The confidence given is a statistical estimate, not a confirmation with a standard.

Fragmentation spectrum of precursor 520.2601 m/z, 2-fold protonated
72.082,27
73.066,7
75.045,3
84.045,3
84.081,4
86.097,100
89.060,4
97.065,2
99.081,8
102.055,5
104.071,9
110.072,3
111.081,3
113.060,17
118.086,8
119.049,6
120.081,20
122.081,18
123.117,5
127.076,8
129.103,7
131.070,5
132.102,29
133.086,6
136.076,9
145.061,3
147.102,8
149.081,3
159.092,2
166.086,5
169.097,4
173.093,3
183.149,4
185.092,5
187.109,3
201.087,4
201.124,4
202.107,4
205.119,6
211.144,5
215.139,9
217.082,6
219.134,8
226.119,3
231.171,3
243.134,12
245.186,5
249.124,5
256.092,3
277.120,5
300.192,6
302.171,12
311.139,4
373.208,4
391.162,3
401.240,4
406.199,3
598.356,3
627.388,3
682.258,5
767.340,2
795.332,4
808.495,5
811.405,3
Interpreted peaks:
- y1 +L, 132.102
- y2 +S, 219.134
- b2 +FE, 277.120
- b3 +N, 391.162
- y2-H2O, 201.124
- a2, 249.124
- imm E-H2O, 84.045
- imm L/I, 86.097
- imm E, 102.055
- imm F, 120.081
- imm Y, 136.076
What it could be: {"FENPLYGSL": 0.85, "other": 0.15}
Modified residues: none; Chemical formula: C49H70N10O15; Calculated mass: 1038.5022 Da; Precursor mass error: +3.3 ppm; Explained intensity: 38%; Cleavages seen: 4 of 8; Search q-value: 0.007; From protein: Phosphatidylinositol 3,4,5-trisphosphate 5-phosphatase 1 (INPP5D, Q92835); Location: 1017-1025; Protein's organism: Homo sapiens; Stretches of unproven order: F1-E2, P4-G7

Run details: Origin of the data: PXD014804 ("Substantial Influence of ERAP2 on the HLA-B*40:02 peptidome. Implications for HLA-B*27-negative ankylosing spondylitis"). Taxonomy: Homo sapiens. The spectra come from peptides that were not subjected to protease digestion. These are HCD spectra acquired on Q Exactive.